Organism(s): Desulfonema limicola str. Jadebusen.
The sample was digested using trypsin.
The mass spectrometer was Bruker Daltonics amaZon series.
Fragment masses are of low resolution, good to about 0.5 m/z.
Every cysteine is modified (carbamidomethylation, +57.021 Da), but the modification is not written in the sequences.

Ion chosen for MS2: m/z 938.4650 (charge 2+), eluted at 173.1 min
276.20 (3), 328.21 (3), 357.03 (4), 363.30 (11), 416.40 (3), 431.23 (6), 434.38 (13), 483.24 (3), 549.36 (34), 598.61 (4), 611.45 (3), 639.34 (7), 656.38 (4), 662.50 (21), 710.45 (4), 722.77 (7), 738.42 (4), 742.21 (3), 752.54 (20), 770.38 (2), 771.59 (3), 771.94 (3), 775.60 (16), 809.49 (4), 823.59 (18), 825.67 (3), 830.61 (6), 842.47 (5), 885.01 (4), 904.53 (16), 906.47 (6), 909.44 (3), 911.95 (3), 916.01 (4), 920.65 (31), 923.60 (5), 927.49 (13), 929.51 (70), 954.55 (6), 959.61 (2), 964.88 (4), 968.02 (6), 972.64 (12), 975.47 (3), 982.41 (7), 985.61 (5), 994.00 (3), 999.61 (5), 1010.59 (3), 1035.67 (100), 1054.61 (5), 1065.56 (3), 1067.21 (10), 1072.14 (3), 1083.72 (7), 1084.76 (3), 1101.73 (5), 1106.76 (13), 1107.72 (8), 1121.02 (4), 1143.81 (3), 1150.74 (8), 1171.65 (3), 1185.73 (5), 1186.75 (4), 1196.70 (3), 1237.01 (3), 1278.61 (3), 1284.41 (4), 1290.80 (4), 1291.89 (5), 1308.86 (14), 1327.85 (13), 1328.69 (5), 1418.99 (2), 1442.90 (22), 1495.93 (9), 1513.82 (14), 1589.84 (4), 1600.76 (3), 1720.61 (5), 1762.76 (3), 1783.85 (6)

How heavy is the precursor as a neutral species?
(m/z − 1.00728) × 2 = 1874.915 Da.

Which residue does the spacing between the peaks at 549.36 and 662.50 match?
The gap equals 113.14 and corresponds to leucine or isoleucine (L/I), which has a residue mass of 113.08.

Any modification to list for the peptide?
None.

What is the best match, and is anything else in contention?
LGEGTGAALAMELIDASTR (prob. 0.99)

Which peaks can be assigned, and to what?
276.20	y2+
363.30	y3+
434.38	y4+
549.36	y5+
662.50	y6+
775.60	y7+
904.53	y8+
1035.67	y9+
1106.76	y10+
1290.80	y12+
1418.99	y14+
972.64	b11+
1101.73	b12+
1327.85	b14+
1442.90	b15+
1513.82	b16+
416.40	y4-H2O+
752.54	b9-H2O+
823.59	b10-H2O+
954.55	b11-H2O+
1083.72	b12-H2O+
1196.70	b13-H2O+
1495.93	b16-H2O+
929.51	precursor-H2O++
1084.76	b12-H2O+ 13C
1107.72	y10+ 13C
1328.69	b14+ 13C

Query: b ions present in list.
b11, b12, b14, b15 and b16.

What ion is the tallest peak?
The ion at m/z 1035.67 is y9+, corresponding to the last 9 residues (MELIDASTR), charge 1+.

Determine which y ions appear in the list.
y2, y3, y4, y5, y6, y7, y8, y9, y10, y12 and y14.

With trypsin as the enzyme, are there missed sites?
None.